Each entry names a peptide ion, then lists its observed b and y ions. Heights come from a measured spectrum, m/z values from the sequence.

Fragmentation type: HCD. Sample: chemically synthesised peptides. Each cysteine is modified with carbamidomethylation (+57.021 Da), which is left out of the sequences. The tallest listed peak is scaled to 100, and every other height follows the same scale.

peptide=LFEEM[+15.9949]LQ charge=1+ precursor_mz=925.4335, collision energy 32
147.076 61 y1+
260.160 67 y2+
261.160 100 b2+
390.202 27 b3+
407.196 51 y3+
519.245 70 b4+
536.238 6 y4+
666.280 66 b5+
779.364 15 b6+

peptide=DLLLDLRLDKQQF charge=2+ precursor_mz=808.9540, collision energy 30
166.086 10 y1+
229.118 100 b2+
294.145 23 y2+
342.202 83 b3+
422.203 10 y3+
455.286 7 b4+
524.301 20 y8++
550.298 20 y4+
570.313 13 b5+
638.356 17 y10++
662.385 27 b11++
665.325 7 y5+
694.898 33 y11++
726.414 63 b12++
751.440 23 y12++
778.409 7 y6+
839.499 17 b7+
934.510 13 y7+
952.583 10 b8+
1047.595 30 y8+
1067.609 40 b9+
1162.621 40 y9+
1195.704 47 b10+
1275.706 33 y10+
1323.763 33 b11+
1388.790 7 y11+

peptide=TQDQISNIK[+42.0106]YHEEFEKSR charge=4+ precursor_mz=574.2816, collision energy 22
230.114 32 b2+
333.682 2 y5++
345.140 4 b3+
473.199 6 b4+
503.256 4 y11+++
531.254 2 y8++
535.777 1 b9++
541.271 5 y12+++
570.281 100 y13+++
586.283 8 b5+
607.976 11 y14+++
612.786 15 y9++
650.662 7 y15+++
689.004 75 y16+++
697.839 23 y10++
754.381 7 y11++
787.358 2 b7+
811.402 9 y12++
854.918 26 y13++
911.460 11 y14++

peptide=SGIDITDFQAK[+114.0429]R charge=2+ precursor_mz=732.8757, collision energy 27
175.119 9 y1+
258.145 8 b3+
373.172 54 b4+
417.257 9 y2+
486.256 11 b5+
488.294 14 y3+
490.251 4 y7++
546.793 5 y8++
587.304 7 b6+
604.307 7 y9++
616.353 12 y4+
689.360 5 y11++
702.330 4 b7+
763.421 22 y5+
878.448 36 y6+
979.496 100 y7+
1092.580 22 y8+
1207.607 27 y9+

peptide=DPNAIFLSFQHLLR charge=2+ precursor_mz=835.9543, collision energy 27
175.119 7 y1+
213.087 4 b2+
288.203 6 y2+
327.130 14 b3+
398.167 68 b4+
401.287 4 y3+
507.298 1 y8++
511.251 38 b5+
538.346 11 y4+
580.832 5 y9++
637.374 5 y10++
658.320 21 b6+
666.405 9 y5+
672.893 8 y11++
729.914 8 y12++
771.404 14 b7+
778.441 49 y13++
813.473 16 y6+
858.436 4 b8+
900.505 50 y7+
1013.589 38 y8+
1133.563 2 b10+
1160.657 100 y9+
1270.621 3 b11+
1273.742 33 y10+
1344.779 9 y11+
1383.706 3 b12+
1458.822 3 y12+
1496.790 3 b13+

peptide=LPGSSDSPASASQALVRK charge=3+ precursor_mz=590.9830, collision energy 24
147.113 4 y1+
211.144 14 b2+
401.251 7 y7++
402.282 4 y3+
515.366 7 y4+
586.404 14 y5+
607.846 11 y12++
665.360 11 y13++
708.876 14 y14++
714.462 7 y6+
752.392 14 y15++
780.902 100 y16++
801.494 7 y7+
812.378 7 b9+
829.429 32 y17++

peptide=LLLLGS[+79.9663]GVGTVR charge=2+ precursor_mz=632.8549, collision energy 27
175.119 6 y1+
227.175 100 b2+
274.187 5 y2+
340.259 71 b3+
375.235 3 y3+
432.257 26 y4+
453.344 8 b4+
463.229 13 y9++
510.365 1 b5+
519.771 58 y10++
531.325 3 y5+
576.313 12 y11++
588.346 14 y6+
755.345 11 y7+
812.366 52 y8+
833.453 1 b8+
925.450 58 y9+
1038.534 38 y10+
1151.618 2 y11+